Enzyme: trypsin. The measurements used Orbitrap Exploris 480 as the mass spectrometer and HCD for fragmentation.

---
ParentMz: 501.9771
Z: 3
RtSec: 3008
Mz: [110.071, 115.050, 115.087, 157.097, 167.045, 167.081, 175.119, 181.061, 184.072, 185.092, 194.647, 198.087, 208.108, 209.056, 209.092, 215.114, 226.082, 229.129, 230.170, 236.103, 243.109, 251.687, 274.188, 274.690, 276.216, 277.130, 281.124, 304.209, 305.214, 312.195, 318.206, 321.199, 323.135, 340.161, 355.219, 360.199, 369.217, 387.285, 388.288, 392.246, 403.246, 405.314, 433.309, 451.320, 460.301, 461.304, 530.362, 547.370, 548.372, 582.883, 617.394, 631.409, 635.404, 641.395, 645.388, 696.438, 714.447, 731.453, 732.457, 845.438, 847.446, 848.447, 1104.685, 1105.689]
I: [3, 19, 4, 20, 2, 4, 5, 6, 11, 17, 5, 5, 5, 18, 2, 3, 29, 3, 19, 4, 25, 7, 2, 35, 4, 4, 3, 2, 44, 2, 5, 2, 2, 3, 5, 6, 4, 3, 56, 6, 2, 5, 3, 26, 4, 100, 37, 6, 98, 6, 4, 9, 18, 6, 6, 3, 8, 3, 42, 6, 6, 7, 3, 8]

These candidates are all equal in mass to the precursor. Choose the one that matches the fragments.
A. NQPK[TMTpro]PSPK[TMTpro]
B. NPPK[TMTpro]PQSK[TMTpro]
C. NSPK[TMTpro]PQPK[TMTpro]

Chosen: A (NQPK[TMTpro]PSPK[TMTpro]). Match counts for b and y ions: 10 for A, 1 for B and 3 for C.

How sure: 0.99
Marked peaks:
- 451.32: y1
- 548.37: y2
- 274.69: y2^2
- 635.40: y3
- 318.21: y3^2
- 732.46: y4
- 582.88: y5^2
- 631.41: y6^2
- 243.11: b2
- 340.16: b3
- 433.31: y1-H2O
- 530.36: y2-H2O
- 617.39: y3-H2O
- 714.45: y4-H2O
- 226.08: b2-NH3
- 323.14: b3-NH3
- 215.11: a2
- 305.21: cleaved tag